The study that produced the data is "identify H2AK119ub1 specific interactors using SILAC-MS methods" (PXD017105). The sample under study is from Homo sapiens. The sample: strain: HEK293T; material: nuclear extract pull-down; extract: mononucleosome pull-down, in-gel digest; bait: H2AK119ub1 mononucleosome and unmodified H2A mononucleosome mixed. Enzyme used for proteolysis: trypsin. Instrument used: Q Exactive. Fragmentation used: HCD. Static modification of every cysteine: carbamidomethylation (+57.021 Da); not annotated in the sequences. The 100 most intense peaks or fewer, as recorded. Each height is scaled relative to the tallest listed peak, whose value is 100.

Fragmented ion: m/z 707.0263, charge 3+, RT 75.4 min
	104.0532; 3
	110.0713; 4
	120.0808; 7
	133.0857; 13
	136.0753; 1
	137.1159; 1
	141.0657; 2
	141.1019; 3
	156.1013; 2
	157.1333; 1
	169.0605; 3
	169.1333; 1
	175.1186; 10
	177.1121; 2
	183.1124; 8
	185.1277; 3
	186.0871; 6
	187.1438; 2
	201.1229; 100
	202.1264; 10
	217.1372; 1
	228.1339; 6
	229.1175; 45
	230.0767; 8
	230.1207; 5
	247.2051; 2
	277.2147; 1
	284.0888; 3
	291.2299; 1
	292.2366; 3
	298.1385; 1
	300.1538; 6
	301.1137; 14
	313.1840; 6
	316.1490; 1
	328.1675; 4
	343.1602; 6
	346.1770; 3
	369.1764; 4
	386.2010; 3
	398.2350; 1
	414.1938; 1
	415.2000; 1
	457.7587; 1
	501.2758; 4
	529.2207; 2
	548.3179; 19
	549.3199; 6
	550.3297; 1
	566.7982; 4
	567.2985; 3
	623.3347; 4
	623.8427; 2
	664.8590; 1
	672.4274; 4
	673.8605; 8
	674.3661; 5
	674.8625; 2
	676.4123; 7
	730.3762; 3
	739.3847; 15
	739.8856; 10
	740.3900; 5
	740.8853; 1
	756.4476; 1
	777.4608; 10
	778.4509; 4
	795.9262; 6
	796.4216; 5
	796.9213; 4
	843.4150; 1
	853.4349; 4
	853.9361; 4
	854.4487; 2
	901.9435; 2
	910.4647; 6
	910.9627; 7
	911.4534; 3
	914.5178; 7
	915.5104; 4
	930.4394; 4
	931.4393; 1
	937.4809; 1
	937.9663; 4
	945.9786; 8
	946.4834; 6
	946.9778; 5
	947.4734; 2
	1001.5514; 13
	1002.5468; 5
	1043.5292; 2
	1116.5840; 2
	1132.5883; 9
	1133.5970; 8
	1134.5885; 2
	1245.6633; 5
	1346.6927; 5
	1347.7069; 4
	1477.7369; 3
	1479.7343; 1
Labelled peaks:
175.1186,y1
548.3179,y4
676.4123,y5
777.4608,y6
914.5178,y7
457.7587,y7^2+
1001.5514,y8
501.2758,y8^2+
1132.5883,y9
566.7982,y9^2+
1245.6633,y10
623.3347,y10^2+
673.8605,y11^2+
739.3847,y12^2+
795.9262,y13^2+
853.4349,y14^2+
910.4647,y15^2+
945.9786,y16^2+
229.1175,b2
300.1538,b3
414.1938,b4
529.2207,b5
664.8590,y11-18^2+
730.3762,y12-18^2+
901.9435,y15-17^2+
201.1229,a2
386.2010,a4
157.1333,internal LA-28
185.1277,internal LA
186.0871,internal AN
230.0767,internal ND
301.1137,internal AND
328.1675,internal IMT-18
343.1602,internal NDI
346.1770,internal IMT
104.0532,immonium M
110.0713,immonium H
136.0753,immonium Y
202.1264,a2 iso1
230.1207,b2 iso1
549.3199,y4 iso1
567.2985,y9^2+ iso1
674.3661,y11^2+ iso1
674.8625,y11^2+ iso2
739.8856,y12^2+ iso1
740.3900,y12^2+ iso2
740.8853,y12^2+ iso3
796.4216,y13^2+ iso1
796.9213,y13^2+ iso2
853.9361,y14^2+ iso1
910.9627,y15^2+ iso1
946.4834,y16^2+ iso1
946.9778,y16^2+ iso2
947.4734,y16^2+ iso3
1002.5468,y8 iso1
1133.5970,y9 iso1
Top candidate: DLANDIMTLMSHTKPYIR [secure]
Molecular formula: C92H151N25O28S2
Calculated mass: 2118.0602 Da
Error: -1.5 ppm
Organism: Homo sapiens
Observed mass: 2118.057 Da
Residues whose order the peaks leave open: D1-L2, P15-I17